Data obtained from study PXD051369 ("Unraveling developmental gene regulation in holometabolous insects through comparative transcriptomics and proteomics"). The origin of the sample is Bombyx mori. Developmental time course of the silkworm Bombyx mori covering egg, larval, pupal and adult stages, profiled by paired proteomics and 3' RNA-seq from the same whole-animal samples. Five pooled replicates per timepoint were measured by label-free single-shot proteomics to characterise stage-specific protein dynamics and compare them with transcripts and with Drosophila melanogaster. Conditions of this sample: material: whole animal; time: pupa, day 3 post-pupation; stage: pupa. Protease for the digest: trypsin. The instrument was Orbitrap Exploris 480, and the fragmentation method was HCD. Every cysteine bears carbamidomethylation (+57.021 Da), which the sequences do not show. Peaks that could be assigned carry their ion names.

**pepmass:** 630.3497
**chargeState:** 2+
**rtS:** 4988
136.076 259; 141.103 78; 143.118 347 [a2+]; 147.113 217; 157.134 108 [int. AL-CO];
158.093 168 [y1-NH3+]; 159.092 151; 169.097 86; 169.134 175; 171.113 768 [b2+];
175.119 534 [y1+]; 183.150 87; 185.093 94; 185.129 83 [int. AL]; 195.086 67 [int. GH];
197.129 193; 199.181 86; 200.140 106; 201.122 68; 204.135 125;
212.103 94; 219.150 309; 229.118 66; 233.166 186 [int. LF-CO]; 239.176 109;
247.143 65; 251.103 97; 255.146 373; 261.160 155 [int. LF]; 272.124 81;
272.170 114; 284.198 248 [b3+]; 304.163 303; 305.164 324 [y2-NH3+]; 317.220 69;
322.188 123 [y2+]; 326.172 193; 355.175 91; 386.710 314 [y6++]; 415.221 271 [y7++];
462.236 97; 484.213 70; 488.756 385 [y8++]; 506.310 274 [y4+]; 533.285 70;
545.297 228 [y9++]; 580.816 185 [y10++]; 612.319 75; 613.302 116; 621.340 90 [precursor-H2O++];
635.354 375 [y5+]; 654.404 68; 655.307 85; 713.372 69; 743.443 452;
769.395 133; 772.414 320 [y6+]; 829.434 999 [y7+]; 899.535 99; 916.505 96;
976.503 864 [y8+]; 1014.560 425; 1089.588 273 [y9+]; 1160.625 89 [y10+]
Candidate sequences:
* VALFGHEAIFR 0.99
Modifications: none | Elemental formula: C60H90N16O14 | Theoretical neutral mass: 1258.6822 Da | Precursor mass error: +2.1 ppm | Intensity explained: 58% | Backbone bonds with an ion: 9 of 10 | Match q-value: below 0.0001 | Protein match: Sarcosine dehydrogenase, mitochondrial (A0A8R2AUL4) | Taxon: Bombyx mori